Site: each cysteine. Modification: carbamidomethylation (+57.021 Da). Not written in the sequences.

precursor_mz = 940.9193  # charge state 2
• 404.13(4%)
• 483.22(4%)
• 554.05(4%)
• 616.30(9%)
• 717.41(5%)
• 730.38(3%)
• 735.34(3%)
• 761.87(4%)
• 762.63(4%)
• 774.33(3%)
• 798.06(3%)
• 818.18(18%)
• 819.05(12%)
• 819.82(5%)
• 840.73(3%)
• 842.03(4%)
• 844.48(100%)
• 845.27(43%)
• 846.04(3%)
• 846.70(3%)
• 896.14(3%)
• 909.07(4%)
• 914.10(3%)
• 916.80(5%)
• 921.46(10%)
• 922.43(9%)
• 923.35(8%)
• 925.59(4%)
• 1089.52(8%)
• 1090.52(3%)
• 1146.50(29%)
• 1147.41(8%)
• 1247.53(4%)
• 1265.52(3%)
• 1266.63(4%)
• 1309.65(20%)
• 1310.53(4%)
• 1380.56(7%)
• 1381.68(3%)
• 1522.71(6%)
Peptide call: SIDGGAAYGFPDNPDDAAK (99%)
Mods: none
Elemental formula: C81H117N21O31
Calculated monoisotopic mass: 1879.8224 Da
Error: +0.9 ppm
Intensity explained: 33%
Bond coverage: 7 of 18
Source protein: Phospholipase D (KP509_21G083200, A0A8T2SBY7)
Residues: 471-489
Precursor neutral mass: 1879.824 Da
Residues whose order the peaks leave open: S1-A6, F10-D12, P14-D15, D16-K19
Peak labels: 404.13: y4 | 483.22: b6-H2O | 616.30: y6 | 730.38: y7 | 735.34: b8 | 774.33: b9-H2O | 921.46: b10-H2O | 1089.52: y10 | 1090.52: y10 iso1 | 1146.50: y11 | 1147.41: y11 iso1 | 1247.53: b13-H2O | 1265.52: b13 | 1309.65: y12 | 1310.53: y12 iso1 | 1380.56: y13 | 1381.68: y13 iso1

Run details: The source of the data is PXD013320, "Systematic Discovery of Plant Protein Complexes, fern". The sample was sourced from Ceratopteris richardii. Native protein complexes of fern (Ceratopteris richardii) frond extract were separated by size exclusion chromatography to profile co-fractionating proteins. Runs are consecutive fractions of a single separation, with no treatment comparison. Experimental condition: run type: fraction series; material: frond extract; extract: native extract, size exclusion chromatography. Proteolysis: trypsin. MS used: Orbitrap Fusion. The fragment scans are low resolution (about ±0.5 m/z).